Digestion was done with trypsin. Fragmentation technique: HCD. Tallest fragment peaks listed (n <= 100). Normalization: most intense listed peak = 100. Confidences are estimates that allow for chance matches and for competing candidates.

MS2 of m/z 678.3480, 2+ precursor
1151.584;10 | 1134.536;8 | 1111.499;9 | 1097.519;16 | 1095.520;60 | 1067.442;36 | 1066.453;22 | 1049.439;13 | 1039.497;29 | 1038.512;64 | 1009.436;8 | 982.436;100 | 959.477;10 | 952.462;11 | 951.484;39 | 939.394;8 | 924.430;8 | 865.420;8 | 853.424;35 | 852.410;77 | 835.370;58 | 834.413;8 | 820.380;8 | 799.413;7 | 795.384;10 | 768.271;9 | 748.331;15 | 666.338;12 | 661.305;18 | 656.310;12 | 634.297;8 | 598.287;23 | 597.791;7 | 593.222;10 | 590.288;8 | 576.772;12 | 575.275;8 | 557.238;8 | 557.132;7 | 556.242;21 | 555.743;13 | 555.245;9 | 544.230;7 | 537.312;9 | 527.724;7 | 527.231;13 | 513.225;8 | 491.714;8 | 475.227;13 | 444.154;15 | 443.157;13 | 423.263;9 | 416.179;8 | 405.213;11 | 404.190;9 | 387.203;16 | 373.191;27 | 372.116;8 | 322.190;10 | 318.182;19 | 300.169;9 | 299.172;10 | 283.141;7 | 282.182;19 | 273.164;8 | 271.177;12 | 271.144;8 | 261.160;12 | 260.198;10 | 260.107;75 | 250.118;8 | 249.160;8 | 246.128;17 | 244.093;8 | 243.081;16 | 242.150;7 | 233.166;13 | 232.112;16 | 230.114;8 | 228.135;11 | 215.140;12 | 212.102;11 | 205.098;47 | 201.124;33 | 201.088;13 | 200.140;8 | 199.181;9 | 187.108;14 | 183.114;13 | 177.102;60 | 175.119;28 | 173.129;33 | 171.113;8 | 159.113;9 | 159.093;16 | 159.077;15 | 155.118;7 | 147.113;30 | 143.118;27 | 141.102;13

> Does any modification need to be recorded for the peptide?
No, none to report.

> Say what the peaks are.
147.11 is y1, 260.20 is y2, 423.26 is y3, 537.31 is y4, 666.34 is y5, 795.38 is y6, 852.41 is y7, 951.48 is y8, 1038.51 is y9, 1151.58 is y10, 205.10 is b2, 318.18 is b3, 405.21 is b4, 834.41 is y7-H2O, 835.37 is y7-NH3, 300.17 is b3-H2O, 387.20 is b4-H2O, 177.10 is a2

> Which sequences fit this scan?
GFLSVGEENYLK
Certainty: confident, 99%
Further peaks fit a co-eluting peptide: VC[+57.0215]IFSSWAGGDR (2+), giving 175.12 is y1, 260.11 is b2, 373.19 is b3, 404.19 is y4, 475.23 is y5, 661.31 is y6, 982.44 is y9, 1095.52 is y10